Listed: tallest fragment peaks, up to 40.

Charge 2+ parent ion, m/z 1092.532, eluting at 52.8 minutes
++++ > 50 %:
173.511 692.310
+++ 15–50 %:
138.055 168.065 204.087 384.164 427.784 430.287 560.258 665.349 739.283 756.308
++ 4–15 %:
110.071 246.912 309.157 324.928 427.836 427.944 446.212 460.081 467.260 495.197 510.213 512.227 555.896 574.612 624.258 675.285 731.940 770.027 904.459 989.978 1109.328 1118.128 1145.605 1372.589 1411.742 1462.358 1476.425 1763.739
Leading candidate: [TMT6plex]-SLLSNVEGDNAVP[Oxidation]MQHNN
Match confidence: less likely
Could also be: [TMT6plex]-SLLSNVEGDNAVPM[Oxidation]QHNN [less likely]
Too few site-determining ions to place the modification firmly.
Measured neutral mass: 2183.049 Da
Ions assigned, assuming the first: {"384.164": "y3", "756.308": "y6", "430.287": "b2", "739.283": "y6-17", "1411.742": "b12-17", "510.213": "internal-P[Oxidation]MQH", "495.197": "y4-17", "110.071": "imm(H)", "512.227": "y4", "624.258": "internal-P[Oxidation]MQHN"}

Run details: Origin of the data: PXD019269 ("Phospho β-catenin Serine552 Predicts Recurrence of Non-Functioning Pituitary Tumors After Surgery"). Origin (species): Homo sapiens. Sample details: material: pituitary tumour tissue; clinical group: non-functioning pituitary tumour; extract: TiO2 phosphopeptide enrichment; tmt channels: non-invasive/non-recurrent (126), invasive (127, 129), recurrent (130); fraction: bRPLC fraction 7. Protease for the digest: trypsin. For these measurements the instrument was LTQ Orbitrap and fragmentation was done by HCD.